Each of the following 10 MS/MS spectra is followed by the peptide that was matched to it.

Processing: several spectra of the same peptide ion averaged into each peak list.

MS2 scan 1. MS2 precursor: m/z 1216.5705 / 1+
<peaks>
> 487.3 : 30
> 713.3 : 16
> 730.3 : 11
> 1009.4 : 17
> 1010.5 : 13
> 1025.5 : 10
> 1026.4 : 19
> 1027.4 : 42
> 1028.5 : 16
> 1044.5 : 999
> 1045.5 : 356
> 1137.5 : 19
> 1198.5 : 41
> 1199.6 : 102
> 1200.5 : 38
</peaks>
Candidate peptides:
1) GDWQNEVNVR, probability 0.90
Cleavages seen: 2 of 9
Labelled peaks: 487.3 = y4; 1044.5 = y8; 1045.5 = y8+i; 1198.5 = parent-H2O; 1199.6 = parent-NH3

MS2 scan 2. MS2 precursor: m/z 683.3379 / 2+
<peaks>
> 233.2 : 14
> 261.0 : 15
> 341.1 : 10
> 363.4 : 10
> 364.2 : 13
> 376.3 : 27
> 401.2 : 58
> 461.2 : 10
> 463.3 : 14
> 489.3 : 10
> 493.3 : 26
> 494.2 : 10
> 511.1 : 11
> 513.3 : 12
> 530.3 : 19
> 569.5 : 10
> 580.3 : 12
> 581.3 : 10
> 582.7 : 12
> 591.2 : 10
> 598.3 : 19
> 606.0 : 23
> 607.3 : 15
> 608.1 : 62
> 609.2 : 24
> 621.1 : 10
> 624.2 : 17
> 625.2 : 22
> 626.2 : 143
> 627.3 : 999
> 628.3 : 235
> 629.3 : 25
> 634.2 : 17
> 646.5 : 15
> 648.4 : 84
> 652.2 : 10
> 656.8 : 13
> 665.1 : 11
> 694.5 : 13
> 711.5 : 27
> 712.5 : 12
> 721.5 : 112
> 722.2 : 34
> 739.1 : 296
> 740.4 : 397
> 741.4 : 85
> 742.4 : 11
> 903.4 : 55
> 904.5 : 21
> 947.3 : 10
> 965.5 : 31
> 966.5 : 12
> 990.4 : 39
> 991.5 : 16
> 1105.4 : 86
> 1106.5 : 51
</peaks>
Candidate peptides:
1) FLDSYIPEPER, probability 0.99
Cleavages seen: 6 of 10
Labelled peaks: 376.3 = b3; 401.2 = y3; 608.1 = b5-H2O; 626.2 = b5; 627.3 = y5; 628.3 = y5+i; 711.5 = a6; 721.5 = b6-H2O; 739.1 = b6; 740.4 = y6; 741.4 = y6+i; 903.4 = y7; 904.5 = y7+i; 965.5 = b8; 966.5 = b8+i; 990.4 = y8; 991.5 = y8+i; 1105.4 = y9; 1106.5 = y9+i

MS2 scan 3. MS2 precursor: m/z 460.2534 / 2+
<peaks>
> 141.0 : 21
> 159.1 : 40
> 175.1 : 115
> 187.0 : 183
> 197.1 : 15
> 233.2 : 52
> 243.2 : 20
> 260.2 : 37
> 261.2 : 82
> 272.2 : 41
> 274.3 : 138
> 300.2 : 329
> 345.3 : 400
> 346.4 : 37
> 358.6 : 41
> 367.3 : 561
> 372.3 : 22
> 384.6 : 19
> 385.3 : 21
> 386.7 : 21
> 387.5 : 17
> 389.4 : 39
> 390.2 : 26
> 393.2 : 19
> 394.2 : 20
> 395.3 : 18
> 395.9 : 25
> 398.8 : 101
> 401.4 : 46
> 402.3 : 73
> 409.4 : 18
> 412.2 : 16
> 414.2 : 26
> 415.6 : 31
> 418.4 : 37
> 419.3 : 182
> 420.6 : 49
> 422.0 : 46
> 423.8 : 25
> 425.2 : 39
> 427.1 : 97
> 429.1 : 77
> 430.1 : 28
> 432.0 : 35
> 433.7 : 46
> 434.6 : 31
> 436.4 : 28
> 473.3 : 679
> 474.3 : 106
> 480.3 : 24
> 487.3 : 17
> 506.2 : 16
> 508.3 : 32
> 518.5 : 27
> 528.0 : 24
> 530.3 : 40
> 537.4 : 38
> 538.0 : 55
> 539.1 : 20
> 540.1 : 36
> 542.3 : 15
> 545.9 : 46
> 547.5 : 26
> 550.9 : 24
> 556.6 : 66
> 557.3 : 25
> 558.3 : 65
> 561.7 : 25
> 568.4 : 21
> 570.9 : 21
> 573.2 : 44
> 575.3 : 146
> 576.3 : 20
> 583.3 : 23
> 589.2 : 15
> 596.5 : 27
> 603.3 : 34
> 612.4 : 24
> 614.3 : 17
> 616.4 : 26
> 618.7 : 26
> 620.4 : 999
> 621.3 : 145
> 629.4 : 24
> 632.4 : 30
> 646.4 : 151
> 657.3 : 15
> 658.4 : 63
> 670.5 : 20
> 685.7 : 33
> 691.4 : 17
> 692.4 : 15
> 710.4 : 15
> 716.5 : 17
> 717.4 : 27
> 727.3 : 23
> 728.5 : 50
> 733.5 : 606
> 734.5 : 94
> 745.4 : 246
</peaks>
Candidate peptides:
1) GELFQAVR, probability 0.99
Cleavages seen: 6 of 7
Labelled peaks: 159.1 = a2; 175.1 = y1; 187.0 = b2; 272.2 = a3; 274.3 = y2; 300.2 = b3; 345.3 = y3; 367.3 = y6²⁺; 419.3 = a4; 473.3 = y4; 474.3 = y4+i; 557.3 = b5-H2O; 558.3 = b5-NH3; 575.3 = b5; 576.3 = b5+i; 620.4 = y5; 621.3 = y5+i; 629.4 = b6-NH3; 646.4 = b6; 728.5 = b7-NH3; 733.5 = y6; 734.5 = y6+i; 745.4 = b7

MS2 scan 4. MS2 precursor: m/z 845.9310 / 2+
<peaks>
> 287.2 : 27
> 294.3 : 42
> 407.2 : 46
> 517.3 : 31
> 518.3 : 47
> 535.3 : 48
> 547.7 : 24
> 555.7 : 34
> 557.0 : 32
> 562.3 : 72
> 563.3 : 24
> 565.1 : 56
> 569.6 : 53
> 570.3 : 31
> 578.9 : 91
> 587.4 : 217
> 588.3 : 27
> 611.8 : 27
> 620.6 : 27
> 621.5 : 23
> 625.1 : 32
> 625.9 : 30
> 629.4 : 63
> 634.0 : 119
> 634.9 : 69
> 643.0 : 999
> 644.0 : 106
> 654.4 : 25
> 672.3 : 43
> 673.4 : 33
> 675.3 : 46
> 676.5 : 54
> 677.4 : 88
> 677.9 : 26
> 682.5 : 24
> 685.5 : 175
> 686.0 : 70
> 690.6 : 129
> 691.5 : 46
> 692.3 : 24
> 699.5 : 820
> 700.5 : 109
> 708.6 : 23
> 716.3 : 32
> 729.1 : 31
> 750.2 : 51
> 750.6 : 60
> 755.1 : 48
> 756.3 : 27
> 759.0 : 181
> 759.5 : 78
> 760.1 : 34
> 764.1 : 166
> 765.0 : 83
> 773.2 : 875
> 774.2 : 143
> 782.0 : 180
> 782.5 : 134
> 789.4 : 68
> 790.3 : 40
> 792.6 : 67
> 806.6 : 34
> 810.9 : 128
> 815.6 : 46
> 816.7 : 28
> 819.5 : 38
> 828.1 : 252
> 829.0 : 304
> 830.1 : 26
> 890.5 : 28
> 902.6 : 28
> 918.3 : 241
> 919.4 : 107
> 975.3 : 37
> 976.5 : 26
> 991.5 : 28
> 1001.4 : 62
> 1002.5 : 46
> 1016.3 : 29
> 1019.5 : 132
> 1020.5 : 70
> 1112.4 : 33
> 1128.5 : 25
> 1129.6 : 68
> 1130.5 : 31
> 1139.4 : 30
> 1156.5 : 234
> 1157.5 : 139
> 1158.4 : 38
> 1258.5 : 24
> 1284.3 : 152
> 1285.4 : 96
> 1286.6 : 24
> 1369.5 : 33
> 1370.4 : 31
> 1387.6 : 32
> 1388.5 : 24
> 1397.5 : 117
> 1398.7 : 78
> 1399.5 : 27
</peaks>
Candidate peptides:
1) FREELNETHQLFK, probability 0.99
Cleavages seen: 10 of 12
Labelled peaks: 407.2 = y3; 535.3 = y4; 562.3 = b4; 563.3 = b4+i; 578.9 = b9²⁺; 643.0 = b10²⁺; 672.3 = y5; 675.3 = b5; 699.5 = b11²⁺; 773.2 = y6; 774.2 = y6+i; 789.4 = b6; 790.3 = b6+i; 918.3 = b7; 919.4 = b7+i; 1001.4 = b8-H2O; 1002.5 = b8-H2O+i; 1016.3 = y8; 1019.5 = b8; 1020.5 = b8+i; 1112.4 = y9-NH3; 1129.6 = y9; 1130.5 = y9+i; 1139.4 = b9-NH3; 1156.5 = b9; 1157.5 = b9+i; 1258.5 = y10; 1284.3 = b10; 1285.4 = b10+i; 1387.6 = y11; 1388.5 = y11+i; 1397.5 = b11; 1398.7 = b11+i

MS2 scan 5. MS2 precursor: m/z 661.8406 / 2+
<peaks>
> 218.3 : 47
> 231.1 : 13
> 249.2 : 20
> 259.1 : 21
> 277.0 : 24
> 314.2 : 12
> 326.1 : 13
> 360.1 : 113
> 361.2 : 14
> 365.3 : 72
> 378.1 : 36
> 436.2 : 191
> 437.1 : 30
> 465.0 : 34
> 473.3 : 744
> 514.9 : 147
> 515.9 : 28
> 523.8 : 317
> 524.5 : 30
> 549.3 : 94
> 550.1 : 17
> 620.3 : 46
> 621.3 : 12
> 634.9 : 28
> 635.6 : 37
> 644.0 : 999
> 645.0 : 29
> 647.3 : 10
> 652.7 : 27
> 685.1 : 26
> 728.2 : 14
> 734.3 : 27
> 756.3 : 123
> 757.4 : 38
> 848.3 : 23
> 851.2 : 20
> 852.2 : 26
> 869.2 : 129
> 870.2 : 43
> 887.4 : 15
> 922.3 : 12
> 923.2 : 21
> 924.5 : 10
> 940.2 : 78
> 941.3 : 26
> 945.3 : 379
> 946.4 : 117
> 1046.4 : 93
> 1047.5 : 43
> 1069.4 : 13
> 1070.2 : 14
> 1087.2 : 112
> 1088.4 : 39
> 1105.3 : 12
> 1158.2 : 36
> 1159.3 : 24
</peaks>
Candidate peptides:
1) EFTPNNAIAFAK, probability 0.99
Cleavages seen: 9 of 11
Labelled peaks: 218.3 = y2; 249.2 = a2; 259.1 = b2-H2O; 277.0 = b2; 360.1 = b3-H2O; 361.2 = b3-H2O+i; 365.3 = y3; 378.1 = b3; 436.2 = y4; 437.1 = y4+i; 473.3 = y9²⁺; 514.9 = y10-H2O²⁺; 523.8 = y10²⁺; 549.3 = y5; 620.3 = y6; 621.3 = y6+i; 652.7 = parent-H2O²⁺; 685.1 = b6-H2O; 734.3 = y7; 756.3 = b7-H2O; 848.3 = y8; 869.2 = b8-H2O; 887.4 = b8; 945.3 = y9; 946.4 = y9+i; 1046.4 = y10; 1047.5 = y10+i

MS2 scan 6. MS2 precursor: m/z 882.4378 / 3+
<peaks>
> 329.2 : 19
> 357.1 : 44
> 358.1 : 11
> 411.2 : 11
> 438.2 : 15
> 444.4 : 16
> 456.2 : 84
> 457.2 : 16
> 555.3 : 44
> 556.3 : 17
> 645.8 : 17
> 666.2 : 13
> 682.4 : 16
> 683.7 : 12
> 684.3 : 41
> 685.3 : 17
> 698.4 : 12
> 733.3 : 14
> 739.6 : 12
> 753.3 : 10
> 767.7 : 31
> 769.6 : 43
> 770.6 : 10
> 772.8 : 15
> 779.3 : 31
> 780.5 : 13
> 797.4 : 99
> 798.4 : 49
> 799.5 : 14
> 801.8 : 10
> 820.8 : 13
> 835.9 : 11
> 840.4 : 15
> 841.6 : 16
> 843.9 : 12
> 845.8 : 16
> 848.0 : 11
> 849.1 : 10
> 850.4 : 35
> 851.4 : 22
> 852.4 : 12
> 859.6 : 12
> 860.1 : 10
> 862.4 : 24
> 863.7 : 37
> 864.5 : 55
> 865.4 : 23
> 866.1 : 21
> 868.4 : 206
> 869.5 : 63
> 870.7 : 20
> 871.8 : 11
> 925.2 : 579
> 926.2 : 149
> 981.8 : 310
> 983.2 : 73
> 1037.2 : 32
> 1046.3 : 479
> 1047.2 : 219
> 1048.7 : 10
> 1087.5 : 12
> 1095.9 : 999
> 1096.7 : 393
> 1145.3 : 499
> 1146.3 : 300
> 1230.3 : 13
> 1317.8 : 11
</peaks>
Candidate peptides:
1) DAGLVVEIAPFGGEC[+57.0215]SQNEIDRLR, probability 0.99
Cleavages seen: 7 of 23
Labelled peaks: 357.1 = b4; 358.1 = b4+i; 456.2 = b5; 457.2 = b5+i; 555.3 = b6; 556.3 = b6+i; 684.3 = b7; 685.3 = b7+i; 779.3 = b8-H2O; 797.4 = b8; 798.4 = b8+i; 850.4 = b9-H2O; 851.4 = b9-H2O+i; 866.1 = b17²⁺; 868.4 = b9; 869.5 = b9+i; 925.2 = y16²⁺; 981.8 = y17²⁺; 1046.3 = y18²⁺; 1095.9 = y19²⁺; 1145.3 = y20²⁺

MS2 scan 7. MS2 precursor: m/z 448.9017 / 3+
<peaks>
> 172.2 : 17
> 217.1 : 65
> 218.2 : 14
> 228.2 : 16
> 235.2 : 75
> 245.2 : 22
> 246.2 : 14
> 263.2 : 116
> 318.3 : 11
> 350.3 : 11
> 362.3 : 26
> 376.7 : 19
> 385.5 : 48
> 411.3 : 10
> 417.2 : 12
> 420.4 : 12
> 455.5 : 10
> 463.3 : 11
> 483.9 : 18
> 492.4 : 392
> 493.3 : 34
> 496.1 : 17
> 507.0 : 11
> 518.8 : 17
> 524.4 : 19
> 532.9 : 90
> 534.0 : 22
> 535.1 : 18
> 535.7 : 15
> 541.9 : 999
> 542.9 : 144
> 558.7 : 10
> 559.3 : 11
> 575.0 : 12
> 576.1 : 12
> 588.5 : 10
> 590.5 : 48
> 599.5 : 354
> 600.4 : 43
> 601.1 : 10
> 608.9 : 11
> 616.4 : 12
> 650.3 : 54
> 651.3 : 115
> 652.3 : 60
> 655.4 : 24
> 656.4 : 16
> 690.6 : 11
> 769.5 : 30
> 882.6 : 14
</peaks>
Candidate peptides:
1) FDVTINLSHNGK, probability 0.99
Cleavages seen: 5 of 11
Labelled peaks: 235.2 = a2; 245.2 = b2-H2O; 263.2 = b2; 362.3 = b3; 385.5 = y7²⁺; 492.4 = y9²⁺; 532.9 = y10-H2O²⁺; 541.9 = y10²⁺; 590.5 = y11-H2O²⁺; 599.5 = y11²⁺; 655.4 = y6; 769.5 = y7

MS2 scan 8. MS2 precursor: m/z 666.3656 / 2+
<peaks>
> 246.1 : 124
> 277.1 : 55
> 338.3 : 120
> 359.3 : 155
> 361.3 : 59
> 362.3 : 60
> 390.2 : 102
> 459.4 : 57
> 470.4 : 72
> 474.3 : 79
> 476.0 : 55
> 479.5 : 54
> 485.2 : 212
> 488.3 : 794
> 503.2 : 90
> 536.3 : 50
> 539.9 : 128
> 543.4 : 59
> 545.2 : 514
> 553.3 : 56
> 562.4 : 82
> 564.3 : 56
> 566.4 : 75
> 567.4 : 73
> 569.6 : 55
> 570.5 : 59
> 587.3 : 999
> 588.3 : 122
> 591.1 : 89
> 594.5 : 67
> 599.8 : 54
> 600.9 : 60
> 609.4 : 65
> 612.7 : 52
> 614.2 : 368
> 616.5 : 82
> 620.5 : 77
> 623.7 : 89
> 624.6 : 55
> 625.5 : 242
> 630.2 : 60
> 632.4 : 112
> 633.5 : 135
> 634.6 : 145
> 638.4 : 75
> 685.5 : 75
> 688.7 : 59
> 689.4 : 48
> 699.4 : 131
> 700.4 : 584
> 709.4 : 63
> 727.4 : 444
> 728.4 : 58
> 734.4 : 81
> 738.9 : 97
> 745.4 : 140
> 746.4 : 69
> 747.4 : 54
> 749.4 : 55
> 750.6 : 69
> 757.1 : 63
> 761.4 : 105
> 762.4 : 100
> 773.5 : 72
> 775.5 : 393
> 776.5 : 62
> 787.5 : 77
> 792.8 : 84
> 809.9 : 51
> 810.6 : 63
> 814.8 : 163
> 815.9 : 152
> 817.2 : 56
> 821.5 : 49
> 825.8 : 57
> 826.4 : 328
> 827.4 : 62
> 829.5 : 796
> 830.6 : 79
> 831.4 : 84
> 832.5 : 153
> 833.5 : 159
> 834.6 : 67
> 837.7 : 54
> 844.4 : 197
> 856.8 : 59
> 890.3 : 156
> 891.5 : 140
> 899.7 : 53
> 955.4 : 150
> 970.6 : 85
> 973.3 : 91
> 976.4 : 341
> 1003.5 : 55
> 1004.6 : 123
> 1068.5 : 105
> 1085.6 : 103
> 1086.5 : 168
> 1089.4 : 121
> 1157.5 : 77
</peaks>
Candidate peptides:
1) ELLM[+15.9949]EIVEIAR, probability 0.99
Cleavages seen: 9 of 10
Labelled peaks: 246.1 = y2; 359.3 = y3; 485.2 = b4-H2O; 488.3 = y4; 503.2 = b4; 545.2 = y9²⁺; 587.3 = y5; 588.3 = y5+i; 614.2 = b5-H2O; 632.4 = b5; 700.4 = y6; 727.4 = b6-H2O; 728.4 = b6-H2O+i; 745.4 = b6; 746.4 = b6+i; 826.4 = b7-H2O; 827.4 = b7-H2O+i; 829.5 = y7; 830.6 = y7+i; 844.4 = b7; 955.4 = b8-H2O; 976.4 = y8; 1068.5 = b9-H2O; 1086.5 = b9; 1157.5 = b10

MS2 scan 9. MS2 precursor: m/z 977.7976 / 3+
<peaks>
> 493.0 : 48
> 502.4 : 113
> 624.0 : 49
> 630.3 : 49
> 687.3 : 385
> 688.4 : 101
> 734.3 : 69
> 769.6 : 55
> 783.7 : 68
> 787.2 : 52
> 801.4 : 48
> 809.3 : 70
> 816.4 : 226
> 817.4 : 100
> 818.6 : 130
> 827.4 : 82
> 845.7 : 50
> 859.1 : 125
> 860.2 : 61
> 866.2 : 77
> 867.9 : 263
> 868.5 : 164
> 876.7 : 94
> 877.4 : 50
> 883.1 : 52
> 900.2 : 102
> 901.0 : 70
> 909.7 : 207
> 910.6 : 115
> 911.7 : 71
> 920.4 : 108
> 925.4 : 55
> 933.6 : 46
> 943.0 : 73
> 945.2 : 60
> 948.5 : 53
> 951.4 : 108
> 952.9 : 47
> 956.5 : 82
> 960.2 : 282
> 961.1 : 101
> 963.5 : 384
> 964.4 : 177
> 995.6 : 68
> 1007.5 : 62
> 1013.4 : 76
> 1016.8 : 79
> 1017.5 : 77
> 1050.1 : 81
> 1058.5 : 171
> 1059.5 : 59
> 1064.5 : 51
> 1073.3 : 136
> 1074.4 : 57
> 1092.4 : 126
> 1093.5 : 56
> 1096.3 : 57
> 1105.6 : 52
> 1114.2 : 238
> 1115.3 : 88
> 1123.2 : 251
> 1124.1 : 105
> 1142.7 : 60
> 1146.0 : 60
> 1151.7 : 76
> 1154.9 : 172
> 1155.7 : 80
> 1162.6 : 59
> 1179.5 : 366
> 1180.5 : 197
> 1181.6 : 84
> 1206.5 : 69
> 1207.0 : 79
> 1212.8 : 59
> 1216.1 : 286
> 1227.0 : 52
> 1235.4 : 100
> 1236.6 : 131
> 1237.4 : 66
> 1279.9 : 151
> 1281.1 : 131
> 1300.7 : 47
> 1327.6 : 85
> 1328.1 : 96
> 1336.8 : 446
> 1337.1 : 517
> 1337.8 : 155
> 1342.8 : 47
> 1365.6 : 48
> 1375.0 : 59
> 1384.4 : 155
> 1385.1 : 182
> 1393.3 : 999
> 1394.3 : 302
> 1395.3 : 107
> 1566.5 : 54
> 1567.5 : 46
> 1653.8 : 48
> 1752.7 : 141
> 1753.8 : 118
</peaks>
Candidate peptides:
1) DDTEYYLLTSEHVSVSEFEGQEILK, probability 0.99
Cleavages seen: 20 of 24
Labelled peaks: 624.0 = b5; 630.3 = y5; 687.3 = y6; 688.4 = y6+i; 734.3 = b12²⁺; 783.7 = b13²⁺; 787.2 = b6; 801.4 = y14²⁺; 816.4 = y7; 817.4 = y7+i; 827.4 = b14²⁺; 867.9 = b15-H2O²⁺; 876.7 = b15²⁺; 900.2 = b7; 909.7 = y16²⁺; 920.4 = b16²⁺; 960.2 = y17²⁺; 963.5 = y8; 964.4 = y8+i; 1013.4 = b8; 1058.5 = b18²⁺; 1073.3 = y19²⁺; 1092.4 = y9; 1093.5 = y9+i; 1123.2 = b19²⁺; 1154.9 = y20²⁺; 1179.5 = y10; 1180.5 = y10+i; 1236.6 = y21²⁺; 1279.9 = b22²⁺; 1300.7 = y22²⁺; 1327.6 = b23-H2O²⁺; 1336.8 = b23²⁺; 1365.6 = y12; 1393.3 = b24²⁺; 1566.5 = b13; 1567.5 = b13+i; 1752.7 = b15; 1753.8 = b15+i

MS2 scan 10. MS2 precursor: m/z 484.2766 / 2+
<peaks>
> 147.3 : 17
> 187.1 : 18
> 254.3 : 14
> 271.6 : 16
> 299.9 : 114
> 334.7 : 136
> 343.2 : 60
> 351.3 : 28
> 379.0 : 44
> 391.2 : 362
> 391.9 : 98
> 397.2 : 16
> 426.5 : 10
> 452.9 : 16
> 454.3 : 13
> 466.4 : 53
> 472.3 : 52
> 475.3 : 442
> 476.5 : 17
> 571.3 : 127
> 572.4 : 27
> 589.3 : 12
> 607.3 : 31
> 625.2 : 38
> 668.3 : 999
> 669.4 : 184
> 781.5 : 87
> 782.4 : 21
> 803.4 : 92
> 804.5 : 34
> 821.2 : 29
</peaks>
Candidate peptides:
1) ADLPVEPVK, probability 0.99
Cleavages seen: 6 of 8
Labelled peaks: 299.9 = b3; 334.7 = y6²⁺; 343.2 = y3; 379.0 = b4-H2O; 391.2 = y7²⁺; 397.2 = b4; 472.3 = y4; 475.3 = parent-H2O²⁺; 571.3 = y5; 572.4 = y5+i; 607.3 = b6-H2O; 625.2 = b6; 668.3 = y6; 669.4 = y6+i; 781.5 = y7; 782.4 = y7+i; 803.4 = b8-H2O; 804.5 = b8-H2O+i; 821.2 = b8

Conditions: The material is from Escherichia coli. How were the ions fragmented? By CID. Fragment tolerance: 0.5 m/z.